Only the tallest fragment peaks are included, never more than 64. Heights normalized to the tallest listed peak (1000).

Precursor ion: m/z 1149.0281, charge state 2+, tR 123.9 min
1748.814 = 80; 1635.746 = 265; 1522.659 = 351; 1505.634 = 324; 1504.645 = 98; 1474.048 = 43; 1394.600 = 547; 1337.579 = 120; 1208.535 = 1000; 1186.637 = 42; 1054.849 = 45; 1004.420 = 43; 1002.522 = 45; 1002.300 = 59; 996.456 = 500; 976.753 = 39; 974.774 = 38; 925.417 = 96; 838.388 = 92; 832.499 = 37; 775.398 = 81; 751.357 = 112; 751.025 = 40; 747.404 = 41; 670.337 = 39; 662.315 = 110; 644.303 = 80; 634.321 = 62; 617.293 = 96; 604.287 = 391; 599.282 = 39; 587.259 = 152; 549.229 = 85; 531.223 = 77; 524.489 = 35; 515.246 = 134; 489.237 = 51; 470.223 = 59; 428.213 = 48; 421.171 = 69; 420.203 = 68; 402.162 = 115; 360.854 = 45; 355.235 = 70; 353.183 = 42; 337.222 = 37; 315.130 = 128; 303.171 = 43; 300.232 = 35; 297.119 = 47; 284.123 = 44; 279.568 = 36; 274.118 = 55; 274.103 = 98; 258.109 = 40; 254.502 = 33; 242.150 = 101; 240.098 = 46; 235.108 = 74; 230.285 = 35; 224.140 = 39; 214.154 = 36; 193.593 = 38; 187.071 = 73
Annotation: [(187.071, "internal GE"), (214.154, "internal QL-CO"), (235.108, "b2"), (240.098, "internal EQ-H2O"), (242.150, "internal QL"), (258.109, "internal EQ"), (274.103, "internal SGE"), (274.118, "b3-H2O"), (284.123, "internal GEP"), (297.119, "internal GEQ-H2O"), (315.130, "internal GEQ"), (355.235, "internal QLI"), (402.162, "internal SGEQ"), (420.203, "y4"), (421.171, "b4"), (428.213, "internal GEQL"), (531.223, "b5-H2O"), (549.229, "b5"), (587.259, "y6-NH3"), (604.287, "y6"), (634.321, "a6"), (644.303, "b6-H2O"), (662.315, "b6"), (747.404, "a7"), (751.357, "y7"), (775.398, "b7"), (838.388, "y8"), (925.417, "y9"), (996.456, "y10"), (1208.535, "y12"), (1337.579, "y13"), (1394.600, "y14"), (1504.645, "y15-H2O"), (1505.634, "y15-NH3"), (1522.659, "y15"), (1635.746, "y16"), (1748.814, "y17")]
Ranked matches:
#1 FSGEQLIQGEPDASSFPSGGMR	99%
Modifications: none; Chemical formula: C98H149N27O35S; Calculated monoisotopic mass: 2296.0430 Da; Mass error: -0.6 ppm; Explained intensity: 82%; Cleavages seen: 14 of 21; Protein match: Glutamine synthetase (glnA, Q8KCK4); Measured neutral mass: 2296.042 Da

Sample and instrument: The specimen is from Chlorobaculum tepidum TLS. Protease: trypsin. Tandem mass spectra were obtained by HCD.